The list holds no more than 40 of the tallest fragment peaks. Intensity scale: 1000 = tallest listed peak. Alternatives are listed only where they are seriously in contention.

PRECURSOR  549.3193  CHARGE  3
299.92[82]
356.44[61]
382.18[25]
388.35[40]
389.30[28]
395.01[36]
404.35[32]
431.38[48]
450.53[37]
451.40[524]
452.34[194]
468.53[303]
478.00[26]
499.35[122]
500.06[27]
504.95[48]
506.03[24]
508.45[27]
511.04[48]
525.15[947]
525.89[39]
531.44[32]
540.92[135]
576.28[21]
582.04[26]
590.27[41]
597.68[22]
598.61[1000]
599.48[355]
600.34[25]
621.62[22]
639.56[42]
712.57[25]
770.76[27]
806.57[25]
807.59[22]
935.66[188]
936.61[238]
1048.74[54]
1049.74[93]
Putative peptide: (+304.21)-VWSEELFK(+304.21) - confident, 99%
Chemical formula: C66[13C]14H122N12[15N]4O20
Calculated mass: 1644.9372 Da
Precursor error: -0.7 ppm
Share of listed intensity explained: 67%
Bond coverage: 5 of 7
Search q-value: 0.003
Species: Homo sapiens
Observed mass: 1644.936 Da
Residues the ladder does not order: W2-E4
Interpreted peaks: 598.61 (y2 or b7(2+)); 525.15 (b6(2+)); 451.40 (y1); 468.53 (b5(2+)); 452.34 (y1 isotope); 935.66 (b5); 299.92 (y2(2+)); 356.44 (y3(2+)); 1048.74 (b6); 404.35 (b1); 806.57 (b4)

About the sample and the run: In terms of species, the sample is from Homo sapiens. Sample conditions: strain: HEK293T; material: cell lysate, soluble fraction after heating; treatment: thermal gradient 42-62 °C (PISA). The enzyme used for digestion was trypsin. Instrument = Orbitrap Eclipse; fragmentation = CID. Fragment m/z values are accurate only to about 0.5.